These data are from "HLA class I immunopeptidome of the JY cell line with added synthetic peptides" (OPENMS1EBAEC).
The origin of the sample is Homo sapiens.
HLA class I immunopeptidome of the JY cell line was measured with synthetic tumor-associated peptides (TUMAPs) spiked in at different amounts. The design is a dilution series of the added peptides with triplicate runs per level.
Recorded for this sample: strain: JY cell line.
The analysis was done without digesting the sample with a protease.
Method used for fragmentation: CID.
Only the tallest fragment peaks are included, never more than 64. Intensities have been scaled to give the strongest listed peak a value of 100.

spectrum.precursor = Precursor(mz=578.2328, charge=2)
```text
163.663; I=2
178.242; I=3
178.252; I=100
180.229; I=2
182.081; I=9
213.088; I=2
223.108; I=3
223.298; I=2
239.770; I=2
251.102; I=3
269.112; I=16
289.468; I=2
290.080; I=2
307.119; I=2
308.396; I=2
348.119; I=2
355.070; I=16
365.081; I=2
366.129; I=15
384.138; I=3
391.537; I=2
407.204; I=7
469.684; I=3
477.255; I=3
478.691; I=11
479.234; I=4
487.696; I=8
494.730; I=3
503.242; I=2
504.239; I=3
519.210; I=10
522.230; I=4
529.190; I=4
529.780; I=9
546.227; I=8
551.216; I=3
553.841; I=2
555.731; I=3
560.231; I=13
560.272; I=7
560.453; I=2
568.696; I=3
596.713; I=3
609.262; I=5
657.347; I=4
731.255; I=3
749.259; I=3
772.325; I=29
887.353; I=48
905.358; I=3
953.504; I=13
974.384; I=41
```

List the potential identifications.
* SYRDSYDSY (confidence 0.99)

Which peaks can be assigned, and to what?
182.08 -> y1, 269.11 -> y2, 384.14 -> y3, 749.26 -> y6, 905.36 -> y7, 251.10 -> b2, 407.20 -> b3, 522.23 -> b4, 609.26 -> b5, 772.33 -> b6, 887.35 -> b7, 974.38 -> b8, 487.70 -> b8^2, 366.13 -> y3-H2O, 529.19 -> y4-H2O, 731.26 -> y6-H2O, 478.69 -> b8-H2O^2, 223.11 -> a2